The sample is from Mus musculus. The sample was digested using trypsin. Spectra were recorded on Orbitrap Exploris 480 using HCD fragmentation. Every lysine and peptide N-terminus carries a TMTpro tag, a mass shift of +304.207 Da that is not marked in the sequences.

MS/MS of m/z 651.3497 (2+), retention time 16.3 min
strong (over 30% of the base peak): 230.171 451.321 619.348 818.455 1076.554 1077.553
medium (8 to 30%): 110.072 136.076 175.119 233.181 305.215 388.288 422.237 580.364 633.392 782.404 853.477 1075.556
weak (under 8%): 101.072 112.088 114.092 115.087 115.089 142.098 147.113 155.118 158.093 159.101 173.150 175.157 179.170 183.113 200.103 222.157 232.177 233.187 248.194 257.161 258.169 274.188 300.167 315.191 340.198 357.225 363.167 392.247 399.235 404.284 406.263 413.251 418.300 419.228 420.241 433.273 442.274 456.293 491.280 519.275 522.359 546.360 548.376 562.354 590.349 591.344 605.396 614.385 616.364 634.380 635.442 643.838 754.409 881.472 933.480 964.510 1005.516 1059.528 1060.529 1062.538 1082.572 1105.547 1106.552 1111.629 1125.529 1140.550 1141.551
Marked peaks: 101.072 = immonium Q, 112.088 = immonium R-NH3, 136.076 = immonium Y, 158.093 = y1-NH3, 175.119 = y1, 257.161 = y2-NH3, 274.188 = y2, 305.215 = whole tag, 357.225 = y3-CH4SO, 392.247 = a1, 420.241 = b1, 456.293 = y4-CH4SO, 491.280 = b2, 591.344 = a3, 619.348 = prec-CH4SO++, 754.409 = a4, 782.404 = b4, 818.455 = y7-CH4SO, 853.477 = a5, 881.472 = b5, 964.510 = b6-CH4SO
First choice: DAQYVM[+15.9949]VR - 0.99
Modified residues: oxidation on M6
Chemical formula: C50[13C]7H93N13[15N]2O17S
Theoretical neutral mass: 1300.6770 Da
Share of listed intensity explained: 32%
Bonds covered: 6 of 7
Neutral mass: 1300.685 Da